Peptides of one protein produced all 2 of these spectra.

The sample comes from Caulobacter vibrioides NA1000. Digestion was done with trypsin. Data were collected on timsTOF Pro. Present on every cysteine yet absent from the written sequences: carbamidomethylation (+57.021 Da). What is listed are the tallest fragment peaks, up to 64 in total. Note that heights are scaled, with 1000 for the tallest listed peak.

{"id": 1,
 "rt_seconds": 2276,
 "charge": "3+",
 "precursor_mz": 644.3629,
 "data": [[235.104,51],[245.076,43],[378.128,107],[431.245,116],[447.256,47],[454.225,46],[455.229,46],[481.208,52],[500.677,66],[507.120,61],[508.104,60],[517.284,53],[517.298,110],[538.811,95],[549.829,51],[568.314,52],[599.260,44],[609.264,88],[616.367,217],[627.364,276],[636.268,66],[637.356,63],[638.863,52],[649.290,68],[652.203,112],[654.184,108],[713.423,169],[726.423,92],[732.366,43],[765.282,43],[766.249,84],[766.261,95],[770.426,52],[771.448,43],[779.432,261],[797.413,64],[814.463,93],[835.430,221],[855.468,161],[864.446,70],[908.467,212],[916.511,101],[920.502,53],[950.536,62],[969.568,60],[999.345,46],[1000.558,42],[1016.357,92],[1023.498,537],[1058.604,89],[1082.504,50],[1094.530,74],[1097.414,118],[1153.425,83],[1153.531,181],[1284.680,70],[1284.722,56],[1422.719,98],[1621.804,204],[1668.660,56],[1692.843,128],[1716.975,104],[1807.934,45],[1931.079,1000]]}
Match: VDEHQLIKIEVPVHFK
ID confidence: 99%
Annotated peaks:
y3: 431.245
b4: 481.208
b9++: 538.811
b5: 609.264
y5: 627.364
y6: 726.423
b7: 835.430
y7: 855.468
y15++: 916.511
y8-H2O: 950.536
b9-H2O: 1058.604
y14: 1716.975
precursor: 1931.079
Another precursor seems to contribute: DFDEYVAGLEK (2+, m/z 643.30): b3 378.128, y5 517.298, y6 616.367, y7 779.432, y9 1023.498

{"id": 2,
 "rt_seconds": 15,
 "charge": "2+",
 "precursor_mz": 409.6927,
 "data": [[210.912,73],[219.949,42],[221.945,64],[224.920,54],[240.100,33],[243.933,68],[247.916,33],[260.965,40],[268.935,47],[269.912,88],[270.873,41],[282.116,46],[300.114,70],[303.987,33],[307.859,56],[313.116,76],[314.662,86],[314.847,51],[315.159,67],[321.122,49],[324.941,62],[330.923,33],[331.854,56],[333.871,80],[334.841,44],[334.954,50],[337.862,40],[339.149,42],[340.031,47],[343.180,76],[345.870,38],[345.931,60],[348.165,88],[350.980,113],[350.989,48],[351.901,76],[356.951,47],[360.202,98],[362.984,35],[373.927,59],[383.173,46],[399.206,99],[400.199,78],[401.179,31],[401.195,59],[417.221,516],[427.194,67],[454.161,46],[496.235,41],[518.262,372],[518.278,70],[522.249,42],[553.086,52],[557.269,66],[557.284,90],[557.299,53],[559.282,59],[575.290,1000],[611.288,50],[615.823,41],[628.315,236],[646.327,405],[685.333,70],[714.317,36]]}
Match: DGAGTGNAR
ID confidence: 99%
Annotated peaks:
y7-H2O++: 314.662
y3: 360.202
precursor-NH3++: 401.179
y4: 417.221
y6-H2O: 557.284
y6: 575.290
y7-H2O: 628.315
y7: 646.327
y8-H2O: 685.333

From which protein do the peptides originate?
Large ribosomal subunit protein bL25 (rplY, B8GZU9).

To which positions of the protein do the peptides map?
DGAGTGNAR (12-20), VDEHQLIKIEVPVHFK (96-111).

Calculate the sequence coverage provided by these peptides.
Of the 197 residues in the protein, the peptides cover 25, or 13%.